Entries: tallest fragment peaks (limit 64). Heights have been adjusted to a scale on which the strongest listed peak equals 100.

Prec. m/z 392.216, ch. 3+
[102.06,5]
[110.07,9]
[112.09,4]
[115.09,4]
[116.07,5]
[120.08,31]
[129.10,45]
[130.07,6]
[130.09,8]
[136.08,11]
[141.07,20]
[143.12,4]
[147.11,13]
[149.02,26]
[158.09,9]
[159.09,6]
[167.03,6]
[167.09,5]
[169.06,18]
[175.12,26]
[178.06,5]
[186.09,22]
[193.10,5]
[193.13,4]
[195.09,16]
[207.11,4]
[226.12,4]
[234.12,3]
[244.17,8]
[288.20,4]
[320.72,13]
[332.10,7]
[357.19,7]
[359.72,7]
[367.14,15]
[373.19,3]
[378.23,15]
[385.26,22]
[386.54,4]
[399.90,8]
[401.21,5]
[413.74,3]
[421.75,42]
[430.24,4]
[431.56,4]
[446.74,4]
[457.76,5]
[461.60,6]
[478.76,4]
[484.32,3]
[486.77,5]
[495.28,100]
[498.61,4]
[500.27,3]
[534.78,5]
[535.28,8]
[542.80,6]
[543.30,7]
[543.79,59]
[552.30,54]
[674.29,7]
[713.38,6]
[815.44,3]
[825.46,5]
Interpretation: ANFSDRVPIR (99%)
Modified residues: none
Calculated monoisotopic mass: 1173.6255 Da
Matched intensity: 56%
Cleavages seen: 9 of 9
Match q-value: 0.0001
Neutral mass: 1173.626 Da
Stretches of unproven order: none
Annotation: y8^2+ = 495.28, y9-NH3^2+ = 543.79, y9^2+ = 552.30, y7^2+ = 421.75, immonium F = 120.08, y1 = 175.12, b2 = 186.09, y3 = 385.26, b2-NH3 = 169.06, y6^2+ = 378.23, y5^2+ = 320.72, a2 = 158.09, b6-NH3 = 674.29, y7-NH3 = 825.46, y3^2+ = 193.13, y2 = 288.20, immonium R-NH3 = 112.09, precursor-NH3^3+ = 386.54, y4 = 484.32

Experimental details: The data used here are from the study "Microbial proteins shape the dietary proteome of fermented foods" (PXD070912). Recorded for this sample: material: tempeh; extract: SDS lysate, S-Trap tryptic peptides. Proteins were cut into peptides with trypsin. These are HCD spectra acquired on Orbitrap Exploris 480.